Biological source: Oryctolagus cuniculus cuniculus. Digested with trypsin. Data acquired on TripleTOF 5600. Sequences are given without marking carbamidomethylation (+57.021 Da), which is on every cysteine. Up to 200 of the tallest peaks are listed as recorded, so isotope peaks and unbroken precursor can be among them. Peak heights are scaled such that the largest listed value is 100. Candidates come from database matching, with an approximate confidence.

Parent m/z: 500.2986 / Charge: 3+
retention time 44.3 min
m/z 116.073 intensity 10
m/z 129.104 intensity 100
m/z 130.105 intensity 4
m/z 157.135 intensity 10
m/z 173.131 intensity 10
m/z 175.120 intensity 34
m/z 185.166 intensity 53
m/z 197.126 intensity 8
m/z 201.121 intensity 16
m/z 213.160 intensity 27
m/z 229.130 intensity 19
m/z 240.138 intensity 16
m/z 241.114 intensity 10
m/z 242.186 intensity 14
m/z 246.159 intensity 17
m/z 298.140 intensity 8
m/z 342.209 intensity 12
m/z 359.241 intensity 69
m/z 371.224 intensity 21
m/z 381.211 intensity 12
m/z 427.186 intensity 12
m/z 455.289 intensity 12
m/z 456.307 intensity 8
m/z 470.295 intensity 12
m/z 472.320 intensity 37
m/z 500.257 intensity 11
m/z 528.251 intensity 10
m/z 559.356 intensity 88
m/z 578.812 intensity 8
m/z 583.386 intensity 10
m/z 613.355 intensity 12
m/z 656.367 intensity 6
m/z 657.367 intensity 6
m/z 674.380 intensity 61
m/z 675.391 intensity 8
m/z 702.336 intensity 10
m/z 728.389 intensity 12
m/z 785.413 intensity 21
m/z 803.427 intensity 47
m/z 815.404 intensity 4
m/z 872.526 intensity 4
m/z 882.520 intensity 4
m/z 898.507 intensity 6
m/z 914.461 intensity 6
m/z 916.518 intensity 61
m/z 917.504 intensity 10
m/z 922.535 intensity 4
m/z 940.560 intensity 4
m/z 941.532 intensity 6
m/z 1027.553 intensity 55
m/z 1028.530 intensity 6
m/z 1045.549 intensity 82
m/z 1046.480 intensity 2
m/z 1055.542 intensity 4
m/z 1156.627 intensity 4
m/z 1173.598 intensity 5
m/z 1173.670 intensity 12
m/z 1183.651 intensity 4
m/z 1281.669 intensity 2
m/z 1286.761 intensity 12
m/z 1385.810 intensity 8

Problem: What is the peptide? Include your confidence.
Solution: IVLKELEDSLLAR (very strong)

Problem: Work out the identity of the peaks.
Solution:
y1 175.120
a2 185.166
b2 213.160
y2-NH3 229.130
internal-LK 242.186
y2 246.159
y3-NH3 342.209
y3 359.241
y4-NH3 455.289
internal-VLKE 470.295
y4 472.320
y5 559.356
y10-NH3++ 578.812
b5 583.386
y6-H2O 656.367
y6 674.380
y7-H2O 785.413
y7 803.427
y8-H2O 898.507
y8 916.518
b8-H2O 922.535
b9 1027.553
y9-NH3 1028.530
y9 1045.549
y10-NH3 1156.627
y10 1173.670
y12 1385.810

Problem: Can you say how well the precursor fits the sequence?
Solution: The m/z calculates to 500.2995, so the error is -1.8 ppm.

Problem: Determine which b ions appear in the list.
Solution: b2, b5 and b9.